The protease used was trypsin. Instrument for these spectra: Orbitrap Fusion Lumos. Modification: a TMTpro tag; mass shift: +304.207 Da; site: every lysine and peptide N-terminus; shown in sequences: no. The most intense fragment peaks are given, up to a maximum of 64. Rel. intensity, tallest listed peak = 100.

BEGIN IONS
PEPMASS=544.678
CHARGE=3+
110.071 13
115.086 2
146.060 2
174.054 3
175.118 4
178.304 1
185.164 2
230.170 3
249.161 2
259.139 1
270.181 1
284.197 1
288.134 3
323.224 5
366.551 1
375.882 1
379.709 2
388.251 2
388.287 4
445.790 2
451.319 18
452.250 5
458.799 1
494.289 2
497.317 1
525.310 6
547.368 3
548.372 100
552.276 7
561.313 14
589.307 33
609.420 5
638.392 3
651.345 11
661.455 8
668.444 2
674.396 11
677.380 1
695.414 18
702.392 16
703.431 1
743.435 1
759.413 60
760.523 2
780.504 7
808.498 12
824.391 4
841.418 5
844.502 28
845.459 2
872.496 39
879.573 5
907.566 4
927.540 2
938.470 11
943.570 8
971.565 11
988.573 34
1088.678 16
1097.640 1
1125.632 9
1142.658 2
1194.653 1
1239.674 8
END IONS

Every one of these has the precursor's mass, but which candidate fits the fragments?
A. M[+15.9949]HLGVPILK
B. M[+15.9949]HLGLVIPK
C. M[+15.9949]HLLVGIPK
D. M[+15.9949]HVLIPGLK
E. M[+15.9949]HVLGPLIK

(B)
The matched b and y ions number 5 for A, 10 for B, 7 for C, 3 for D and 3 for E.

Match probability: 0.99
Interpreted peaks: y2 548.372, b4 759.413, b5 872.496, b2 589.307, a5 844.502, b4-64 695.414, y1 451.319, b3 702.392, a2 561.313, imm. H 110.071, b5-64 808.498, b6 971.565, a3 674.396, y3 661.455, a6 943.570, b2-64 525.310, b1 452.250, b6-64 907.566, b3-64 638.392, y4 760.523, int GLV 270.181, int LGL 284.197